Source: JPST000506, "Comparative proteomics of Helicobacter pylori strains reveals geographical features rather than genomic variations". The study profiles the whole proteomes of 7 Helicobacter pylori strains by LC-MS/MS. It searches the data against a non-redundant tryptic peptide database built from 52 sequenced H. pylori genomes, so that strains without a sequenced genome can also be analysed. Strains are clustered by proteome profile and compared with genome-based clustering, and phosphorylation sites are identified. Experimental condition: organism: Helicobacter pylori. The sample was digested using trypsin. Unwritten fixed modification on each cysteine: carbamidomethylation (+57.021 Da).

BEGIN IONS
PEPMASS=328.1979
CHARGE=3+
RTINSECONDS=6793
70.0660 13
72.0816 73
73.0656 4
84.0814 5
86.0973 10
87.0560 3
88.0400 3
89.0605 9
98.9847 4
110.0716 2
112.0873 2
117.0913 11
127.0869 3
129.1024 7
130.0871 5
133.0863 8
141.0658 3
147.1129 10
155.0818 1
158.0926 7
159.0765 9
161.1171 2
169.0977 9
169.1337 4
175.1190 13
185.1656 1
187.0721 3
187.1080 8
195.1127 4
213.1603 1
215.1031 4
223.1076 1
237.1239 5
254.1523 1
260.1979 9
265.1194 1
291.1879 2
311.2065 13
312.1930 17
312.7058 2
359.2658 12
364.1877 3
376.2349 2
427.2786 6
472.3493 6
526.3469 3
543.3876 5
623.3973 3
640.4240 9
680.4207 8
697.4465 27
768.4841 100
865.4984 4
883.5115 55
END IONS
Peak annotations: 70.0660 = immonium P, 72.0816 = immonium V, 86.0973 = immonium L/I, 88.0400 = immonium D, 112.0873 = immonium R-NH3, 127.0869 = internal-GP-CO, 155.0818 = internal-GP, 158.0926 = y_1-NH3, 159.0765 = internal-DA-CO, 175.1190 = y_1, 185.1656 = internal-VL-CO, 187.0721 = internal-DA, 187.1080 = a_2, 213.1603 = internal-VL, 215.1031 = b_2, 254.1523 = internal-GPV, 376.2349 = y_7-NH3++, 427.2786 = y_3-NH3, 526.3469 = y_4-NH3, 623.3973 = y_5-NH3, 640.4240 = y_5, 680.4207 = y_6-NH3, 697.4465 = y_6, 768.4841 = y_7, 865.4984 = y_8-H2O, 883.5115 = y_8
Interpretation: VDAGPVLRR
Conf.: 99%
Modified residues: none
Monoisotopic mass: 981.5720 Da
Error: -0.1 ppm
Protein match: Large ribosomal subunit protein uL22 (rplV, P56047)
Position in protein: 71-79
Precursor neutral mass: 981.572 Da